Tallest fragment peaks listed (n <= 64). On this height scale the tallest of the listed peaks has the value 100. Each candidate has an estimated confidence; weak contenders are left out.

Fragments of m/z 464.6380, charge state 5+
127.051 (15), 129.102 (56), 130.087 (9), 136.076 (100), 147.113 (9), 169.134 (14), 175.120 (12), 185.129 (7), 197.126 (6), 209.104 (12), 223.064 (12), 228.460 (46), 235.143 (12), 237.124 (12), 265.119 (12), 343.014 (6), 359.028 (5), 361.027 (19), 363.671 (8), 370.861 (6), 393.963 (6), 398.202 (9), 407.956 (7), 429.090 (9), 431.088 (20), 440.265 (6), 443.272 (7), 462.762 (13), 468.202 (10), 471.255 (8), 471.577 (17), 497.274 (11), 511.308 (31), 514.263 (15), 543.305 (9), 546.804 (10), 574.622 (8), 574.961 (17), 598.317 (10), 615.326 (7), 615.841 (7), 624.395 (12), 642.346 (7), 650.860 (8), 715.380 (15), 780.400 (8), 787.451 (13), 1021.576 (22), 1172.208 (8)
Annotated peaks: y1 (147.113), y3 (440.265), y4 (511.308), y5 (624.395), y6 (787.451), y7^2+ (462.762), y8 (1021.576), y9^2+ (546.804), y10^2+ (615.326), y11^2+ (650.860), y12^2+ (715.380), y14^3+ (574.622), b4 (398.202), b5 (497.274), b6 (598.317), y1-H2O (129.102), y1-NH3 (130.087), y11-NH3^2+ (642.346), internal IA (185.129), internal AH (209.104), internal TY-CO (237.124), internal TY (265.119), Imm-Y (136.076), y14^3+ M+1 (574.961)
Peptide: GDKPVTYEEAHAPHYIAHRK - confident
Mods: none
Mass error: -0.9 ppm
Intensity explained: 59%
Cleavages seen: 14 of 19
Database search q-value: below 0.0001
Protein match: Small ribosomal subunit protein uS3m (MRPS24, Q96EL2)
Residues: 47-66
Observed mass: 2318.154 Da
Residues whose order the peaks leave open: G1-P4, Y7-E8, H18-R19

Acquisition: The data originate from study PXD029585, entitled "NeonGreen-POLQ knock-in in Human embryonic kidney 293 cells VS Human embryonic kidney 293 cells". The biological source of the sample is Homo sapiens. Sample conditions: strain: HEK-293T; material: nuclear extract; extract: mNeonGreen-Trap immunoprecipitation. Enzyme: trypsin. Instrument: Orbitrap Exploris 480, HCD.